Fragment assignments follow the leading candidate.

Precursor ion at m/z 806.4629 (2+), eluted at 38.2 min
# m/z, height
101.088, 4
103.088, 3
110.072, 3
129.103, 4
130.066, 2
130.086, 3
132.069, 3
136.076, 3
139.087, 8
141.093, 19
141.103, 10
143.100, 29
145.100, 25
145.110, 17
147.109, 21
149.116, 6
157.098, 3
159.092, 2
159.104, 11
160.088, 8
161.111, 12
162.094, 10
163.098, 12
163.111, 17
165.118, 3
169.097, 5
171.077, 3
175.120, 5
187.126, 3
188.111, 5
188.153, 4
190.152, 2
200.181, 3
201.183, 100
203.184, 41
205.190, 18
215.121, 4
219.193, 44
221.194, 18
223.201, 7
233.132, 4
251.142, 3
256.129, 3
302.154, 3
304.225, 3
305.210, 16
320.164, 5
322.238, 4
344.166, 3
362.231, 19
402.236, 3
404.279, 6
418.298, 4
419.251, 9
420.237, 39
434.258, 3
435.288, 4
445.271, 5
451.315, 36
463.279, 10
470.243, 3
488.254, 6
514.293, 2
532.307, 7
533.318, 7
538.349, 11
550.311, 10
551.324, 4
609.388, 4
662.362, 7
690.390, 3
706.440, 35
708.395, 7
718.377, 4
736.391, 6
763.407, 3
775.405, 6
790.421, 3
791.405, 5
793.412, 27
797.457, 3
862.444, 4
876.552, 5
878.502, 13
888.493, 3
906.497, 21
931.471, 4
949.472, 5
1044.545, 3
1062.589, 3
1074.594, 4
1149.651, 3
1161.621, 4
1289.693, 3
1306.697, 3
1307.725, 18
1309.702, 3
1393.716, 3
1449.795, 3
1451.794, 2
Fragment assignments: 159.092 immonium W; 256.129 internal PAS; 305.210 whole tag; 362.231 b1+; 435.288 a2+; 445.271 b2-H2O+; 451.315 y1+; 463.279 b2+; 532.307 b3-H2O+; 538.349 y2+; 550.311 b3+; 609.388 y3+; 706.440 y4+; 708.395 a4+; 718.377 b4-H2O+; 736.391 b4+; 775.405 b5-H2O+; 793.412 b5+; 797.457 parent-H2O++; 876.552 y6+; 878.502 a6+; 888.493 b6-H2O+; 906.497 b6+; 1074.594 b8+; 1149.651 y8+; 1161.621 b9+
ID: (+304.21)-GTSWGLPASK(+304.21) [secure]
Mods: an iTRAQ 8-plex tag on the N-terminus and an iTRAQ 8-plex tag on K10
Calculated mass: 1610.9242 Da
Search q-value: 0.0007

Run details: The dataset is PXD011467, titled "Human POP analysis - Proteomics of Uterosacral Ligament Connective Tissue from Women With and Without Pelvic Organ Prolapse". The specimen is from Homo sapiens. Experimental condition: material: uterosacral ligament connective tissue. The peptides come from proteins digested with trypsin. Spectra were acquired on Q Exactive.